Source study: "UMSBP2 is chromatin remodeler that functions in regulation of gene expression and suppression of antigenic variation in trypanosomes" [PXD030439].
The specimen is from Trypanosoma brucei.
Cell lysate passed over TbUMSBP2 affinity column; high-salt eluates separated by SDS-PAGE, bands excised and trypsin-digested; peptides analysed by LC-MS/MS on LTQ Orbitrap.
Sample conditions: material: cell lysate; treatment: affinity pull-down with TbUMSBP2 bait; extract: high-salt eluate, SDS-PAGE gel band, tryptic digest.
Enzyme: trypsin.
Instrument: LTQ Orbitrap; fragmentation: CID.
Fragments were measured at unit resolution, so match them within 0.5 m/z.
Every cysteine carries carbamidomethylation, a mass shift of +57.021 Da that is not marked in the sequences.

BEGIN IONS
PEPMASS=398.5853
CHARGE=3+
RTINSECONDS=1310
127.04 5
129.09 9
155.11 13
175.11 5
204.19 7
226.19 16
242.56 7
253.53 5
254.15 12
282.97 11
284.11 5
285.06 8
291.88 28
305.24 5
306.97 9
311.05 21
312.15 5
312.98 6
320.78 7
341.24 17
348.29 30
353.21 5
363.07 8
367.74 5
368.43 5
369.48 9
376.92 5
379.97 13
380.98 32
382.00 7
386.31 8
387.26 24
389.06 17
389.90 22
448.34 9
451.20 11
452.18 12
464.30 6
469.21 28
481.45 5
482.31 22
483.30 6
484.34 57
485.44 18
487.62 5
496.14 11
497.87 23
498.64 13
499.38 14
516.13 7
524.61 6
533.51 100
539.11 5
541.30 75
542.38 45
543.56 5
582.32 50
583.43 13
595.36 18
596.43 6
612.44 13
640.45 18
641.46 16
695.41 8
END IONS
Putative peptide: KAVSILLQHGK, probability 0.99
Formula: C54H96N16O14
Monoisotopic mass: 1192.7292 Da
Mass error: +4.1 ppm
Bond coverage: 9 of 10
Source protein: T-complex protein 1 subunit alpha (Tb11.01.8510, Q381B0)
Residues: 150-160
Neutral mass: 1192.734 Da
Stretches of unproven order: G10-K11
Matched peaks: y1-H2O at 129.09 | y2 at 204.19 | y5++ at 291.88 | b6++ at 306.97 | y3 at 341.24 | y6++ at 348.29 | b4 at 386.31 | y8++ at 448.34 | y4 at 469.21 | b9++ at 496.14 | y9++ at 497.87 | b5 at 499.38 | y10++ at 533.51 | y5 at 582.32 | y5 iso1 at 583.43 | b6 at 612.44 | y6 at 695.41